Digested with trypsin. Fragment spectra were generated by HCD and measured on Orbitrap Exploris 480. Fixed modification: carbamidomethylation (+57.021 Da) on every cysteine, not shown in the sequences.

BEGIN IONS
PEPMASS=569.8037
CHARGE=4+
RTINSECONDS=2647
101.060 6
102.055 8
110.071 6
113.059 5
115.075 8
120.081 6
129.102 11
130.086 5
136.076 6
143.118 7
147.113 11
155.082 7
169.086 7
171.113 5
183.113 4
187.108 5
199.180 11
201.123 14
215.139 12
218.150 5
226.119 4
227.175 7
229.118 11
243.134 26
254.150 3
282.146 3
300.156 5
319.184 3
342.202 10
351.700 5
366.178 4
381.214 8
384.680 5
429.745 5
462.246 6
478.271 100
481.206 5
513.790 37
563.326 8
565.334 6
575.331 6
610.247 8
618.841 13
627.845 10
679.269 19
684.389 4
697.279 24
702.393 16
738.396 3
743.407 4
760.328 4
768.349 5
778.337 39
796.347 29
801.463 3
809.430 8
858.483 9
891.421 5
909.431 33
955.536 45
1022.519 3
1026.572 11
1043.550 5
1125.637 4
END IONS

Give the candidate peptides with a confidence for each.
EVHDESVLLEVAPGVHAIYAK [very strong]

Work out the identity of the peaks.
147.113 [y1]; 218.150 [y2]; 381.214 [y3]; 565.334 [y5]; 702.393 [y6]; 351.700 [y6++]; 801.463 [y7]; 858.483 [y8]; 429.745 [y8++]; 955.536 [y9]; 478.271 [y9++]; 319.184 [y9+++]; 1026.572 [y10]; 513.790 [y10++]; 1125.637 [y11]; 563.326 [y11++]; 627.845 [y12++]; 684.389 [y13++]; 229.118 [b2]; 366.178 [b3]; 481.206 [b4]; 610.247 [b5]; 697.279 [b6]; 796.347 [b7]; 909.431 [b8]; 1022.519 [b9]; 129.102 [y1-H2O]; 130.086 [y1-NH3]; 618.841 [y12-H2O++]; 679.269 [b6-H2O]; 778.337 [b7-H2O]; 891.421 [b8-H2O]; 102.055 [a1]; 201.123 [a2]; 768.349 [a7]; 143.118 [int. VA-CO]; 155.082 [int. PG]; 171.113 [int. VA]; 187.108 [int. SV]; 199.180 [int. LL-CO]; 215.139 [int. LE-CO]; 226.119 [int. APG]; 227.175 [int. LL]; 243.134 [int. LE]; 254.150 [int. PGV]; 282.146 [int. EVA-H2O]; 300.156 [int. EVA]; 342.202 [int. LEV]; 462.246 [int. PGVHA]; 575.331 [int. PGVHAI]; 110.071 [imm. H]; 136.076 [imm. Y]